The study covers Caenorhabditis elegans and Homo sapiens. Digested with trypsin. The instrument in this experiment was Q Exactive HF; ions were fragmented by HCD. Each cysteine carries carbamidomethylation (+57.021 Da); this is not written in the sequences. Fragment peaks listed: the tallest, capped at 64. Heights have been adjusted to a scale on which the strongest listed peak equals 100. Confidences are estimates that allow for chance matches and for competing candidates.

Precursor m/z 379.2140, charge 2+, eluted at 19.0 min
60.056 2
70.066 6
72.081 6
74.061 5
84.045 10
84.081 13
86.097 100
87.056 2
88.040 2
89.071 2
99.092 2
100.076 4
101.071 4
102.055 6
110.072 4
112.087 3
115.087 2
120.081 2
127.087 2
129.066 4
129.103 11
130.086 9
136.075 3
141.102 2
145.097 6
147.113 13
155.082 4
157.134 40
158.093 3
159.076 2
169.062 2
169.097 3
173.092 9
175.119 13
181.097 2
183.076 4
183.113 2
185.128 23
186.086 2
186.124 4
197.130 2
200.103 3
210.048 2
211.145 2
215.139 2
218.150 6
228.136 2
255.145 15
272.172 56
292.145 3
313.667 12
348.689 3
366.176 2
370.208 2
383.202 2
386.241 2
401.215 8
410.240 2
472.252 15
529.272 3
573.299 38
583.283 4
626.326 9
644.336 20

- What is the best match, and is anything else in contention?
  LATAEPR, 0.99

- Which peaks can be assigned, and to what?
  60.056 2 ?
70.066 6 imm. P
72.081 6 ?
74.061 5 imm. T
84.045 10 imm. E-18
84.081 13 ?
86.097 100 imm. L/I
87.056 2 ?
88.040 2 ?
89.071 2 ?
99.092 2 ?
100.076 4 ?
101.071 4 ?
102.055 6 imm. E
110.072 4 ?
112.087 3 imm. R-17
115.087 2 ?
120.081 2 ?
127.087 2 ?
129.066 4 ?
129.103 11 ?
130.086 9 ?
136.075 3 ?
141.102 2 ?
145.097 6 int. AT-28
147.113 13 ?
155.082 4 int. AT-18
157.134 40 a2
158.093 3 y1-17
159.076 2 ?
169.062 2 ?
169.097 3 ?
173.092 9 int. AT
175.119 13 y1
181.097 2 ?
183.076 4 ?
183.113 2 ?
185.128 23 b2
186.086 2 ?
186.124 4 ?
197.130 2 ?
200.103 3 ?
210.048 2 ?
211.145 2 ?
215.139 2 ?
218.150 6 ?
228.136 2 ?
255.145 15 y2-17
272.172 56 y2
292.145 3 ?
313.667 12 y6-18^2
348.689 3 ?
366.176 2 ?
370.208 2 precursor-18^2
383.202 2 y3-18
386.241 2 ?
401.215 8 y3
410.240 2 ?
472.252 15 y4
529.272 3 ?
573.299 38 y5
583.283 4 ?
626.326 9 y6-18
644.336 20 y6

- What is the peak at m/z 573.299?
  The m/z 573.299 peak is y5, meaning the last 5 residues (TAEPR), charge 1+.

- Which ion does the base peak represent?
  Assignment for m/z 86.097: imm. L/I, i.e. the immonium ion of leucine or isoleucine.